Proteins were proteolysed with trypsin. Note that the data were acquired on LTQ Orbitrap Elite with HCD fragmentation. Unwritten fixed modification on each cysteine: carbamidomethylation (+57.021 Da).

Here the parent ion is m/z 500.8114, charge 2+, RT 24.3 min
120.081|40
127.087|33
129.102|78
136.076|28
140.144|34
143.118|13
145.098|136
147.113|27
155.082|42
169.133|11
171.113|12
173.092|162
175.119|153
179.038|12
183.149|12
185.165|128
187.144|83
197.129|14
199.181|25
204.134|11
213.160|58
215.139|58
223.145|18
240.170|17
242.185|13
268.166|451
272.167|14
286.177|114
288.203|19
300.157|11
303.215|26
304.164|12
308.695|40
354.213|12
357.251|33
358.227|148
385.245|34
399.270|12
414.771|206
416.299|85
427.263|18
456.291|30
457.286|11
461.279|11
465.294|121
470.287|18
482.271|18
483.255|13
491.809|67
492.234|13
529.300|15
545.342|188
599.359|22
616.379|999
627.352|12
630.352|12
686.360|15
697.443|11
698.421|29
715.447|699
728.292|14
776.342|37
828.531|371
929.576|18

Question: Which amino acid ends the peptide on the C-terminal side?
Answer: Arginine (R)

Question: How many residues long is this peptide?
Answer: Residues: 9.

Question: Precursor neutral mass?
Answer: 999.608 Da, i.e. (m/z − 1.00728) × 2.

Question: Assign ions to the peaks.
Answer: 175.119 [y1+]; 303.215 [y2+]; 416.299 [y3+]; 545.342 [y4+]; 616.379 [y5+]; 308.695 [y5++]; 715.447 [y6+]; 358.227 [y6++]; 828.531 [y7+]; 414.771 [y7++]; 929.576 [y8+]; 465.294 [y8++]; 173.092 [b2+]; 286.177 [b3+]; 385.245 [b4+]; 399.270 [y3-NH3+]; 697.443 [y6-H2O+]; 155.082 [b2-H2O+]; 268.166 [b3-H2O+]; 145.098 [a2+]; 357.251 [a4+]; 491.809 [precursor-H2O++]; 143.118 [VA-CO internal]; 171.113 [VA internal]; 185.165 [LV-CO internal]; 187.144 [TL-CO internal]; 197.129 [TL-H2O internal]; 213.160 [LV internal]; 215.139 [TL internal]; 242.185 [LK internal]; 300.157 [VAE internal]

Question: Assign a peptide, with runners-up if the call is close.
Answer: ATLVAELKR (99%)

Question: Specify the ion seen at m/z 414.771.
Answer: You are looking at y7++ at m/z 414.771, which corresponds to the last 7 residues (LVAELKR), charge 2+.